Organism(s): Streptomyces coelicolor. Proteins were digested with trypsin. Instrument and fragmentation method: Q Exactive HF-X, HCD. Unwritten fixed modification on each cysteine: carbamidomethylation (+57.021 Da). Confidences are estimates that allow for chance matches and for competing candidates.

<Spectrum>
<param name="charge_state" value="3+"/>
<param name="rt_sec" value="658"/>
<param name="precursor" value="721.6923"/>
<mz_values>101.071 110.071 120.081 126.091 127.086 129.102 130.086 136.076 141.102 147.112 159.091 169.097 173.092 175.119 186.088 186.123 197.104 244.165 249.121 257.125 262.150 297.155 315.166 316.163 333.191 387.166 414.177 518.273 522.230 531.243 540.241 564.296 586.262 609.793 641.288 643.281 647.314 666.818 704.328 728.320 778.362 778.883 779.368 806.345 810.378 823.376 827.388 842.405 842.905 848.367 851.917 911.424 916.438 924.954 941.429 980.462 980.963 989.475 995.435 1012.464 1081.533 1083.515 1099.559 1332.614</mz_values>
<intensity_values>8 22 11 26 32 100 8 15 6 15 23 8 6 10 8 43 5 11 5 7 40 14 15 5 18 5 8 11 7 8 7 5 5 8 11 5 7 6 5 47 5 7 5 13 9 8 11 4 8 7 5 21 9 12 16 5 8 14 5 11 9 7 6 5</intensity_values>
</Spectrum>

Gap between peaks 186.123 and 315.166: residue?
They sit 129.043 apart, and that matches glutamate (E) (residue mass 129.043).

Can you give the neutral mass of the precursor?
Subtract 1.00728 from the m/z and multiply the result by 3: 2162.055 Da.

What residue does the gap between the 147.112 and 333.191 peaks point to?
Gap 186.079: tryptophan (W), residue mass 186.079.

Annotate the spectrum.
147.112 (y1 +K), 333.191 (y2 +W), 518.273 (y4 +GQ), 647.314 (y5 +E), 810.378 (y6 +Y), 911.424 (y7 +T), 1081.533 (y8 +K(+42.01)), 609.793 (y9++ +H), 666.818 (y10++ +N), 924.954 (y14++), 989.475 (y15++ +E), 186.123 (b2 +GK), 315.166 (b3 +E), 851.917 (b14++), 129.102 (y1-H2O), 130.086 (y1-NH3), 316.163 (y2-NH3), 778.883 (y12-NH3++), 916.438 (y14-NH3++), 980.462 (y15-H2O++), 980.963 (y15-NH3++), 169.097 (b2-NH3), 297.155 (b3-H2O), 842.905 (b14-H2O++), 186.088 (internal GQ), 257.125 (internal QQ), 101.071 (Imm-Q), 110.071 (Imm-H), 120.081 (Imm-F), 126.091 (Imm-K(ac)-NH3), 136.076 (Imm-Y), 159.091 (Imm-W)

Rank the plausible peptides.
GKEFQQINHK(+42.01)TYEGQWK
Reliability: 0.99

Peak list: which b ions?
b2, b3 and b14.

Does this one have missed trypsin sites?
1: after K2.